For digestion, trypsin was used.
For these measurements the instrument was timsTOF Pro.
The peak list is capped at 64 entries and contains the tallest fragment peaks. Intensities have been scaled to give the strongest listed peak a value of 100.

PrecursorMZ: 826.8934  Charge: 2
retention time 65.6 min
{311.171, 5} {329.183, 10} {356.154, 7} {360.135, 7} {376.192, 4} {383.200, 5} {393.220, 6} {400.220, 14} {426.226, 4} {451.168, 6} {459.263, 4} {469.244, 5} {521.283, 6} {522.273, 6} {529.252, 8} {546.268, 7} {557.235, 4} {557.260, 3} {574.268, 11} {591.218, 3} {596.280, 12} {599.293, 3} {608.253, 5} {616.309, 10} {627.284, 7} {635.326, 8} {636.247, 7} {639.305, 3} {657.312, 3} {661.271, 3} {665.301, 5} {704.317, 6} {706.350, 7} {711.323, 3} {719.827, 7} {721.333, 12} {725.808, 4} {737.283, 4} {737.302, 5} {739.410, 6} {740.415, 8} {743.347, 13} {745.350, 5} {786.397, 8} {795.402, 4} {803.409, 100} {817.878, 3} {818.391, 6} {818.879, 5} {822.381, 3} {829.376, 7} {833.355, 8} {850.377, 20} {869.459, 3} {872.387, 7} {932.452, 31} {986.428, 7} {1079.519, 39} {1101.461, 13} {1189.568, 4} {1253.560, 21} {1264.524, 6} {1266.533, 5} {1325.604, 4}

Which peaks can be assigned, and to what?
393.22 (y3+); 521.28 (y4+); 635.33 (y5+); 706.35 (y6+); 803.41 (y7+); 932.45 (y8+); 1079.52 (y9+); 1253.56 (y10+); 627.28 (y10++); 719.83 (y12++); 329.18 (b3+); 400.22 (b4+); 574.27 (b5+); 721.33 (b6+); 850.38 (b7+); 376.19 (y3-NH3+); 739.41 (y7-CH4SO+); 1189.57 (y10-CH4SO+); 711.32 (y12-NH3++); 311.17 (b3-H2O+); 383.20 (b4-NH3+); 557.24 (b5-NH3+); 704.32 (b6-NH3+); 833.36 (b7-NH3+); 546.27 (a5+); 822.38 (a7+); 817.88 (precursor-H2O++); 818.39 (precursor-NH3++); 360.14 (int NAC[+71.0371]); 451.17 (int C[+71.0371]FE)

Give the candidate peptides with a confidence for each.
ITNAC[+71.0371]FEPANQM[+15.9949]VK, almost certain, 99%

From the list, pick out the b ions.
b3, b4, b5, b6 and b7.